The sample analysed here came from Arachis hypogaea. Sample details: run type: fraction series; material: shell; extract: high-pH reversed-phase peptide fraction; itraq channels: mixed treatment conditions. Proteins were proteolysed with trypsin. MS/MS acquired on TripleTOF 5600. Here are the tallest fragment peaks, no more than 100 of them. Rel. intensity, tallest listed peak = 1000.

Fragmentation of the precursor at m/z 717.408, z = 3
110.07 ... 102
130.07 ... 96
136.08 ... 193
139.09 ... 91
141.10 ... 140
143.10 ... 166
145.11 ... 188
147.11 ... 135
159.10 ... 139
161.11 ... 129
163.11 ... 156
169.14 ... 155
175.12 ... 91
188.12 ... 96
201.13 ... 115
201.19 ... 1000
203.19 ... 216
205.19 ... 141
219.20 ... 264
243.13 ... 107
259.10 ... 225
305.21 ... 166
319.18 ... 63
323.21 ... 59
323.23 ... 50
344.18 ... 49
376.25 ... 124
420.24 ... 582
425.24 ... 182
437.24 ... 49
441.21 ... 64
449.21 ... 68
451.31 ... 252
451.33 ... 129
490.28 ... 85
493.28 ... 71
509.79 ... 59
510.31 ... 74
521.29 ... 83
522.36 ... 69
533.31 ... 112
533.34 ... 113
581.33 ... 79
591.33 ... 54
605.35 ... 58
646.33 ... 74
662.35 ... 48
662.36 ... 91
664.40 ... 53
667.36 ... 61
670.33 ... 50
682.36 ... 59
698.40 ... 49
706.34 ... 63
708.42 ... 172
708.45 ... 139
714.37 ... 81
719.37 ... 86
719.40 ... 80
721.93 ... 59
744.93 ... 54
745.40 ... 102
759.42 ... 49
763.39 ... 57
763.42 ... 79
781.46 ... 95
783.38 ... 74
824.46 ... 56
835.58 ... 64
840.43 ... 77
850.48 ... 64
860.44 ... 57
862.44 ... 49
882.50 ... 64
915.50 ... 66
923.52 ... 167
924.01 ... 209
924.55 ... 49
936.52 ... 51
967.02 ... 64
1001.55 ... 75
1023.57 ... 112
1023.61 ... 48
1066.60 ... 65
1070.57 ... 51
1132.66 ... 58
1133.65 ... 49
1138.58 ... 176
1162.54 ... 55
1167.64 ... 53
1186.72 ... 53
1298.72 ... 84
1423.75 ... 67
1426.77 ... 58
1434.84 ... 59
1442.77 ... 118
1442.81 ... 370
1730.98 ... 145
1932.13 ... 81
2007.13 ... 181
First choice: [iTRAQ8plex]-DLETVRPVIDWAK[iTRAQ8plex] (99%)
Modifications: an iTRAQ 8-plex tag on the N-terminus and an iTRAQ 8-plex tag on K13
Chemical formula: C84[13C]14H160N24[15N]2O27
Matched intensity: 21%
Backbone bonds with an ion: 8 of 12
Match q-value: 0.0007
Neutral mass: 2149.202 Da
Fragment annotation: b1 420.24; b10 1442.81; y1 451.31; y3 708.42; intact tag 305.21; y12 1730.98; b4-18 745.40; b3 662.36; b4 763.42; b6-17 1001.55; y2 522.36; b12^2 850.48; b6^2 509.79; y7 1132.66; y10^2 744.93; b9^2 664.40